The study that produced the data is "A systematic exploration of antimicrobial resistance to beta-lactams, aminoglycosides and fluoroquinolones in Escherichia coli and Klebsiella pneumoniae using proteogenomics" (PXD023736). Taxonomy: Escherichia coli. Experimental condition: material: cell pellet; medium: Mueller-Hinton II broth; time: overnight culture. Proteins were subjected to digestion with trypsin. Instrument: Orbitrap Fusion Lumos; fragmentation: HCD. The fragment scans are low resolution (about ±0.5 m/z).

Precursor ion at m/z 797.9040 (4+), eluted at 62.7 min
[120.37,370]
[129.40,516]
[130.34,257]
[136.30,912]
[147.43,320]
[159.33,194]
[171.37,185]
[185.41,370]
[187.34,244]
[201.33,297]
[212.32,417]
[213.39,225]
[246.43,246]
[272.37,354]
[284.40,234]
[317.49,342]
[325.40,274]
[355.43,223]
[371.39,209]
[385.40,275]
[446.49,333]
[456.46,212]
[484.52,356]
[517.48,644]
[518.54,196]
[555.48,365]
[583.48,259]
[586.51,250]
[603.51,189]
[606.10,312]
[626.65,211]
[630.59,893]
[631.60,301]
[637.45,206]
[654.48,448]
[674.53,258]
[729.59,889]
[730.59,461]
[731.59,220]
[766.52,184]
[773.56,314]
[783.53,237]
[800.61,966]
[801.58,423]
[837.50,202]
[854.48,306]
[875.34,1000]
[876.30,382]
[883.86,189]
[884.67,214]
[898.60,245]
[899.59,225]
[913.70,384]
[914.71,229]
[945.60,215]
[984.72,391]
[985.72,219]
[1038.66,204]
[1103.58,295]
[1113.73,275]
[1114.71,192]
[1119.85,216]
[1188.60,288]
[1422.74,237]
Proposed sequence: AKGMNTAVGDEGGYAPNLGSNAEALAVIAEAVK, 0.99
Elemental formula: C136H222N38O48S | Precursor error: +1.6 ppm | Intensity explained: 51% | Cleavages seen: 18 of 32 | Taxon: Escherichia coli | Neutral mass: 3187.587 Da | Stretches of unproven order: A1-G3, M4-T6, G9-D10, E11-G13, Y14-A15, P16-A22
Peak assignments:
b(3)^2 129.40
Y immonium 136.30
y(1) 147.43
y(3)^2 159.33
y(2) 246.43
y(3) 317.49
b(4)-NH3 371.39
y(4) 446.49
y(5) 517.48
y(5)+i 518.54
b(6) 603.51
y(6) 630.59
y(6)+i 631.60
b(7) 674.53
y(7) 729.59
y(7)+i 730.59
b(8) 773.56
y(8)-NH3 783.53
y(8) 800.61
y(8)+i 801.58
y(9) 913.70
y(9)+i 914.71
b(10) 945.60
y(10) 984.72
y(10)+i 985.72
b(22)^2 1038.66
b(13) 1188.60
b(15) 1422.74